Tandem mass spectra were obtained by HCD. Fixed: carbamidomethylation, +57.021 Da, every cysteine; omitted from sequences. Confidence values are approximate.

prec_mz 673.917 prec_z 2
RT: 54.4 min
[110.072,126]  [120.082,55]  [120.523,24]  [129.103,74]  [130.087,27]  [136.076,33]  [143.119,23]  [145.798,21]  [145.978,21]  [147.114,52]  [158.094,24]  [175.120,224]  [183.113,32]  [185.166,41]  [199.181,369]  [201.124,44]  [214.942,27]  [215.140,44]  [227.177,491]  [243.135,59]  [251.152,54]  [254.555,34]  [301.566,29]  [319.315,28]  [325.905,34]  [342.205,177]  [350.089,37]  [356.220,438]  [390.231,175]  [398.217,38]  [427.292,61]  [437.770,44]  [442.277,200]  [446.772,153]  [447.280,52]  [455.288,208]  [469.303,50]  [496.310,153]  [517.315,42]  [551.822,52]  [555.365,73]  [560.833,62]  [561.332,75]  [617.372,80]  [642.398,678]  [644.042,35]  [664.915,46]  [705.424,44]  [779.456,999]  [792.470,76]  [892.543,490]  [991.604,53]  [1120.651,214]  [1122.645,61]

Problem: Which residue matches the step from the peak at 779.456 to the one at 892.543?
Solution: It works out to 113.087, which fits leucine or isoleucine (L/I) (residue mass 113.084).

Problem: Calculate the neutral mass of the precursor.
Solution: In daltons, 1345.819, from (m/z − 1.00728) × 2.

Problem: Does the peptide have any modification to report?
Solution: Negative.

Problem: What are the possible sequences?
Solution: ILEVLHSLPAVR
Reliability: 99%

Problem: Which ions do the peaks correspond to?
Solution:
y7 779.46
y6 642.40
b2 227.18
y8 892.54
b3 356.22
a2 199.18
y1 175.12
y10 1120.65
b4 455.29
y4 442.28
int. LEV 342.21
y7 2+ 390.23
y9 2+ 496.31
y8 2+ 446.77
Imm-H 110.07
y11 2+ 617.37
b7 792.47
y10 2+ isotope 561.33
y5 555.37
y10 2+ 560.83
a4 427.29
int. LE 243.14
int. LH 251.15
y9 991.60
y10-H2O 2+ 551.82
parent-H2O 2+ 664.92
b6 705.42
int. LE-CO 215.14
int. SL 201.12
y8-H2O 2+ 437.77
int. SL-H2O 183.11
y1-NH3 158.09

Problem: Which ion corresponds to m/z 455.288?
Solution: m/z 455.288 represents b4, namely the first 4 residues (ILEV), charge 1+.

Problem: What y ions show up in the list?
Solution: y1, y4, y5, y6, y7, y8, y9, y10 and y11.